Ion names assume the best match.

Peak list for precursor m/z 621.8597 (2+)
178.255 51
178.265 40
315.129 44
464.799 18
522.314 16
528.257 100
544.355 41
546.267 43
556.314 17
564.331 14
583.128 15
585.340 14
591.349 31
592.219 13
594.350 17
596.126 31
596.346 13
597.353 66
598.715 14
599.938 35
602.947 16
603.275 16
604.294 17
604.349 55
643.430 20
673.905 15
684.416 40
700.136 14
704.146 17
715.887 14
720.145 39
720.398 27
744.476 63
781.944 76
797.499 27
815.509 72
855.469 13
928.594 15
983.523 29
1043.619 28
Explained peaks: 544.355 -> y4; 643.430 -> y5; 744.476 -> y6; 815.509 -> y7; 928.594 -> y8; 464.799 -> y8++; 1043.619 -> y9; 522.314 -> y9++; 315.129 -> b3; 855.469 -> b8; 983.523 -> b9; 556.314 -> b10++; 797.499 -> y7-H2O
Shortlist:
1. AQDLATVRQKL - secure
Chemical formula: C53H95N17O17 | Backbone bonds with an ion: 9 of 10

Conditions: Source species: Homo sapiens. Sample details: material: brain tumor tissue; clinical group: medulloblastoma; extract: HLA class I immunoprecipitation (W6/32). Take into account that no protease digestion was applied to these peptides. Instrument: Orbitrap Fusion Lumos, CID.